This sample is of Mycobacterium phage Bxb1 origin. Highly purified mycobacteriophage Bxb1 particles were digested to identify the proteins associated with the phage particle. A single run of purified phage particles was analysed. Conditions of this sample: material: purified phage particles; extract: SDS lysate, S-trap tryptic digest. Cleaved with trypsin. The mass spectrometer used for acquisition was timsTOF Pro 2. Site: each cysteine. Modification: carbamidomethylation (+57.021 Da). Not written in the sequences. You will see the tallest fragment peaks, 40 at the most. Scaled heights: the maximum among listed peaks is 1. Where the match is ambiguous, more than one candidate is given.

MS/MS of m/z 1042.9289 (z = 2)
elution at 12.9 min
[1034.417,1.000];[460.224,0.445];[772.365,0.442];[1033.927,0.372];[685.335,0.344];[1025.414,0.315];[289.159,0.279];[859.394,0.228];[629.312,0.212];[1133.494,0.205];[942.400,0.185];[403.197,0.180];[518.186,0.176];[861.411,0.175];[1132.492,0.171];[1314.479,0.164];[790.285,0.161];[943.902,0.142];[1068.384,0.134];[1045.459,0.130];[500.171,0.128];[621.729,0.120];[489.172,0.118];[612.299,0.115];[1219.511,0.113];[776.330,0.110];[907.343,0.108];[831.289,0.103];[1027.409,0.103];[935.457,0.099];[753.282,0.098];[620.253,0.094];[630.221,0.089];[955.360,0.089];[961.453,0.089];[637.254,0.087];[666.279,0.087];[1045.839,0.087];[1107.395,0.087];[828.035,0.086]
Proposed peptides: {"SNDNSFSGGSN[+0.9840]GTSSGPAGNGGR": "90%"}
Modified residues: deamidation on N11
Molecular formula: C79H121N29O38
Calculated monoisotopic mass: 2083.8427 Da
Precursor error: +0.2 ppm
Intensity explained: 60%
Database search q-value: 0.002
Protein match: Glycine-rich domain-containing protein (33, Q9B088)
Protein's organism: Mycobacterium phage
Observed mass: 2083.843 Da
Annotation:
289.159  y3
403.197  y4
460.224  y5
685.335  y8
772.365  y9
859.394  y10
1132.492  y13
1219.511  y14
942.400  y21++
518.186  b5
1068.384  b11
500.171  b5-H2O
1107.395  b12-H2O
1033.927  parent-H2O++
1034.417  parent-NH3++
1133.494  y13 isotope